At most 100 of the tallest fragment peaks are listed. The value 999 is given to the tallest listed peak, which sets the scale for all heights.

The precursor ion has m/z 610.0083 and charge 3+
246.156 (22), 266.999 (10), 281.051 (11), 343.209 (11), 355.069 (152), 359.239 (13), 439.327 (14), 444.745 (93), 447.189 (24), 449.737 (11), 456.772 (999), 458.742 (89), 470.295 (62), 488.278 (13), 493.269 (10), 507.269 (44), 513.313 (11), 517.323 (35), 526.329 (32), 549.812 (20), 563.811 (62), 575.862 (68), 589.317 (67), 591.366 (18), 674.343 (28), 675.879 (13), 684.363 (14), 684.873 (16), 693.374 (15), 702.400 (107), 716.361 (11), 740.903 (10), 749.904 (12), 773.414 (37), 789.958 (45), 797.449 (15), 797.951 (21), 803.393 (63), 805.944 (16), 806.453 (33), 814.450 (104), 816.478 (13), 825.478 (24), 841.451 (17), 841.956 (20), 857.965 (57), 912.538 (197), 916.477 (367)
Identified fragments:
- 589.317: y5
- 702.400: y6 +L
- 912.538: y8 +PI
- 456.772: y8 2+
- 513.313: y9 2+ +L
- 814.450: y14 2+
- 857.965: y15 2+ +S
- 447.189: b4
- 803.393: b7 +KDL
- 916.477: b8 +L
- 458.742: b8 2+
- 507.269: b9 2+ +P
- 563.811: b10 2+ +I
- 684.873: b12 2+ +LE
- 805.944: b14 2+ +Q[Deamidated]I
- 841.451: b15 2+ +A
- 449.737: b8-H2O 2+
- 470.295: int. KDLL
- 841.956: b15 2+ isotope
Candidate peptides:
1. ISN[Deamidated]MKDLLPILEQ[Deamidated]IAK, high
PTMs: deamidation on N3 and deamidation on Q13; Error: -1.8 ppm; Cleavages seen: 11 of 15; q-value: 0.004; Neutral mass: 1827.003 Da

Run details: Protease: trypsin. Acquisition details: instrument LTQ Orbitrap Velos, fragmentation CID.